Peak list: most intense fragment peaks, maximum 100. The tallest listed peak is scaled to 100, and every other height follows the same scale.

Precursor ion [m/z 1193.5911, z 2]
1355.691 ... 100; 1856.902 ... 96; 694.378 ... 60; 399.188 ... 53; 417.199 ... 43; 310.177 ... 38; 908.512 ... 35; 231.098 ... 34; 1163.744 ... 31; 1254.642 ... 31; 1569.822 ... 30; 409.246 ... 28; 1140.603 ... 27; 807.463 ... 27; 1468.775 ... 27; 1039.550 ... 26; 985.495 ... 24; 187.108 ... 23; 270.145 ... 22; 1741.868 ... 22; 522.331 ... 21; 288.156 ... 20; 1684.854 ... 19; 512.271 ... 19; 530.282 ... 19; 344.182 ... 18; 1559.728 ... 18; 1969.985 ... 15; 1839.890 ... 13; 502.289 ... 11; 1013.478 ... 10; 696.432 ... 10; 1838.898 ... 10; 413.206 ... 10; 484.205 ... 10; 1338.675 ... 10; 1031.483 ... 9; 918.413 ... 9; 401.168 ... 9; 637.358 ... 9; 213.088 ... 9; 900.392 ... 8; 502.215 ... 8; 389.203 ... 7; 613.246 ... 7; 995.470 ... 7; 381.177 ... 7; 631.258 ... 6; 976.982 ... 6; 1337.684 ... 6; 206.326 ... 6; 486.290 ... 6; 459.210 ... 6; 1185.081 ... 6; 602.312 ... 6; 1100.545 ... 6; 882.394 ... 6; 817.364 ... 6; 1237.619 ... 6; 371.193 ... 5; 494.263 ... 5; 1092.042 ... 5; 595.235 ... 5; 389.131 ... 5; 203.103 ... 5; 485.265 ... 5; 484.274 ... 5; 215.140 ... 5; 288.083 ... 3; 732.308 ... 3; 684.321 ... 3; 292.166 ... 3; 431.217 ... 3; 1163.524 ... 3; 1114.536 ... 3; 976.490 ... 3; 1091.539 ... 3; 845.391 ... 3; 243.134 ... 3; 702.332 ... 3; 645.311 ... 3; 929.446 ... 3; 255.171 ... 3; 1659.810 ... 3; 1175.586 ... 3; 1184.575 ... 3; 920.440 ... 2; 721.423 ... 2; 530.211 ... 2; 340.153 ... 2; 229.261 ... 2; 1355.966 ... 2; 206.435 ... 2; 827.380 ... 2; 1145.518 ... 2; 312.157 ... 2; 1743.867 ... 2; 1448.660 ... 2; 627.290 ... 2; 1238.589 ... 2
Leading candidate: SVTELN[Deamidated]GDTITNTMTLGDIVYK [almost certain]
Elemental formula: C102H168N24O39S | Monoisotopic mass: 2385.1621 Da | Error: +2.3 ppm | Explained intensity: 83% | Precursor neutral mass: 2385.168 Da
Peak annotations:
  1355.69 y12
  1856.90 y17
  694.38 y6
  399.19 b4-H2O
  417.20 b4
  310.18 y2
  908.51 y8
  231.10 TE internal
  1254.64 y11
  1569.82 y14
  409.25 y3
  1140.60 y10
  807.46 y7
  1468.78 y13
  1039.55 y9
  985.50 y18++
  187.11 b2
  270.15 b3-H2O
  1741.87 y16
  522.33 y4
  288.16 b3
  1684.85 y15
  512.27 b5-H2O
  530.28 b5
  344.18 TEL internal
  1969.99 y18
  1839.89 y17-H2O M+1
  502.29 a5
  1013.48 b10-H2O
  1838.90 y17-H2O
  1338.68 y12-NH3
  1031.48 b10
  918.41 b9
  401.17 LN[Deamidated]GD internal
  637.36 y5
  213.09 TE-H2O internal
  900.39 b9-H2O
  389.20 a4
  976.98 y18-NH3++
  1337.68 y12-H2O
  459.21 TELN[Deamidated] internal
  1185.08 prec-NH3++
  1100.55 y20++
  817.36 b8
  1237.62 y11-NH3
  1092.04 y20-H2O++ M+1
  389.13 N[Deamidated]GDT internal
  203.10 TE-CO internal
  215.14 TI internal
  288.08 N[Deamidated]GD internal
  684.32 b7-H2O
  292.17 y2-H2O
  431.22 DTIT internal
  1114.54 b11-H2O
  976.49 y18-H2O++
  1091.54 y20-H2O++
  243.13 EL internal
  702.33 b7
  645.31 b6
  920.44 y17-NH3++

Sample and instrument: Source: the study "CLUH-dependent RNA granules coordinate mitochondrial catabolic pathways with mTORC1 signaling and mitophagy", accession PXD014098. The sample is from Mus musculus. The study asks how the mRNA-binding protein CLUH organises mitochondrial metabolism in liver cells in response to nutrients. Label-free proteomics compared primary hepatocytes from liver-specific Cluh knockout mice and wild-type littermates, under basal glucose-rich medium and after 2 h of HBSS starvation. enzyme=trypsin. Measured on Q Exactive (HCD).